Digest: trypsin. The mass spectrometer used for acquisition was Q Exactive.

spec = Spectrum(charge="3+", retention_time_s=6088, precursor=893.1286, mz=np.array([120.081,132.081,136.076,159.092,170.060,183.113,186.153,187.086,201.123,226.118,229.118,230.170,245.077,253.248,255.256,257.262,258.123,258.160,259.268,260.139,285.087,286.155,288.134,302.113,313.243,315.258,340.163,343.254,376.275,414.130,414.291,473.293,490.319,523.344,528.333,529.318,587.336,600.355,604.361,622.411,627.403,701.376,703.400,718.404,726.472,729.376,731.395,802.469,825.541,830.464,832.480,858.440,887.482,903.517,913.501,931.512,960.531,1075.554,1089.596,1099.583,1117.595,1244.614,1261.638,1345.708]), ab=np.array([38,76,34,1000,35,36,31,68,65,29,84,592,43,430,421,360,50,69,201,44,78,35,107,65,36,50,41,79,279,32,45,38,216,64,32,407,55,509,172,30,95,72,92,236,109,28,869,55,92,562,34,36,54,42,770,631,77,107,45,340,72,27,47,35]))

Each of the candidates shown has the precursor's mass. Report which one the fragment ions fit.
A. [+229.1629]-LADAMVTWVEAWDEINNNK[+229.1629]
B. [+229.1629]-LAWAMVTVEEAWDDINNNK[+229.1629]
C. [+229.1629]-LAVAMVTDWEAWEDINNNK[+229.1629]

A, peptide [+229.1629]-LADAMVTWVEAWDEINNNK[+229.1629]. Matched b and y fragment ions: 16 for A, 6 for B and 9 for C.

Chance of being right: 99%
Identified fragments: Imm-W at 159.092; int. VT-H2O at 183.113; int. VT at 201.123; int. VE at 229.118; cleaved tag at 230.170; int. DE at 245.077; int. AW at 258.123; int. WV-CO at 258.160; int. TW-CO at 260.139; int. WV at 286.155; int. TW at 288.134; int. WD at 302.113; a_1 at 315.258; b_1 at 343.254; y_1 at 376.275; b_2 at 414.291; y_2-NH3 at 473.293; y_2 at 490.319; b_3 at 529.318; y_3-NH3 at 587.336; b_4 at 600.355; y_3 at 604.361; y_4-NH3 at 701.376; a_5 at 703.400; y_4 at 718.404; b_5 at 731.395; a_6 at 802.469; b_6 at 830.464; a_7 at 903.517; b_7-H2O at 913.501; b_7 at 931.512; y_6 at 960.531; y_7 at 1075.554; a_8 at 1089.596; b_8-H2O at 1099.583; b_8 at 1117.595; y_8-NH3 at 1244.614; y_8 at 1261.638; b_10 at 1345.708